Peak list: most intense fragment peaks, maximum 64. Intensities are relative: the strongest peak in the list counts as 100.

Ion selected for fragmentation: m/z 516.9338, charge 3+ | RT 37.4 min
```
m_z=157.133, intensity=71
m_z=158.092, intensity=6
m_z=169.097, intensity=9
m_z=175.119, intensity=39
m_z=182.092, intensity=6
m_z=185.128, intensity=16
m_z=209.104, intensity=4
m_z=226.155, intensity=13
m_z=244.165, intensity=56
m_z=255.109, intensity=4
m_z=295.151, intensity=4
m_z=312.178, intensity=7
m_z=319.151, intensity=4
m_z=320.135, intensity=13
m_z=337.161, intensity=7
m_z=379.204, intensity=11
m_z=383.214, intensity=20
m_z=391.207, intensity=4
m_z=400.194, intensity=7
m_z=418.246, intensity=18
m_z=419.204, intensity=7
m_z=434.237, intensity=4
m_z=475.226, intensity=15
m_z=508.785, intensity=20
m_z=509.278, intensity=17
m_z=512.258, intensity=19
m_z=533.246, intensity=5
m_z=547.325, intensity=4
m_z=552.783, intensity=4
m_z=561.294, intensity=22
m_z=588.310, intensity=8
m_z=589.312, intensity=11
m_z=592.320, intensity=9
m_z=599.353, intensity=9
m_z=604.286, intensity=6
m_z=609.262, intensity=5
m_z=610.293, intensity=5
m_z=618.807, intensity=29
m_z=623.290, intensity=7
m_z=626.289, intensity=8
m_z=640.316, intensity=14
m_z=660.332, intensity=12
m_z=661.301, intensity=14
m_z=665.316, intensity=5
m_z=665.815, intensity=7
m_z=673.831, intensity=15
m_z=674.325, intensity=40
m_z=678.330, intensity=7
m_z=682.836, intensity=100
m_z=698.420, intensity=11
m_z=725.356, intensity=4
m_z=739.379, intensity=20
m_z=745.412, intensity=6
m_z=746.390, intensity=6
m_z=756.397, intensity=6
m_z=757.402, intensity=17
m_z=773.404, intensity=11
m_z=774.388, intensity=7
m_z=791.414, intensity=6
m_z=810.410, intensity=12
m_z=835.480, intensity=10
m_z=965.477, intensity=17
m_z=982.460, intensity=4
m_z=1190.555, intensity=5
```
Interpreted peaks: y1 +R at 175.119; y2 +H at 312.178; y3 +A at 383.214; y4 +E at 512.258; y5 +Q at 640.316; y6 +V at 739.379; y8 +PE at 965.477; y9(2+) +R at 561.294; y10(2+) +D at 618.807; y11(2+) +Q at 682.836; b2 +AL at 185.128; b7 at 810.410; y1-NH3 at 158.092; y2-NH3 at 295.151; y5-NH3 at 623.290; y9-NH3(2+) at 552.783; y10-NH3(2+) at 610.293; y11-H2O(2+) at 673.831; y11-NH3(2+) at 674.325; a2 at 157.133; internal-AH at 209.104; internal-QDR at 400.194
Call: ALQDRPEVQEAHR - confident, 99%
Mods: none | Chemical formula: C64H105N23O22 | Error: -0.6 ppm | Matched intensity: 54% | Backbone bonds with an ion: 10 of 12 | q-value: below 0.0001 | Protein: Transcriptional regulator, AsnC family (SPO2631, Q5LQ65) | Protein's organism: Ruegeria pomeroyi | Residues the ladder does not order: A1-L2, P6-E7
Probably mixed in: QAHVNAGLPK [z=2] - y2 at 244.165; b3 at 337.161; y6 at 599.353; b7 at 678.330; y7 at 698.420; b8 at 791.414; y8 at 835.480

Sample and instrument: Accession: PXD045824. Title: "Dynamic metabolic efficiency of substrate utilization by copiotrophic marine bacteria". Species in the dataset: Alteromonas macleodii and Ruegeria pomeroyi DSS-3. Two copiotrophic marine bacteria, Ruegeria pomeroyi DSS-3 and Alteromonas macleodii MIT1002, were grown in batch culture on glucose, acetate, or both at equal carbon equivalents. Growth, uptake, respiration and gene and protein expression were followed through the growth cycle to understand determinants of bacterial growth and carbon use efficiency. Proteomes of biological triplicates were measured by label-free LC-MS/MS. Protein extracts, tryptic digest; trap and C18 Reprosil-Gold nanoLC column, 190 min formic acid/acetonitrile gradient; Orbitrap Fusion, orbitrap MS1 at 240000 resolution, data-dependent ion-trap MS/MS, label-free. Experimental condition: strain: DSS-3; material: cells; medium: glucose + acetate. Digestion was done with trypsin. Instrument for these spectra: Orbitrap Fusion.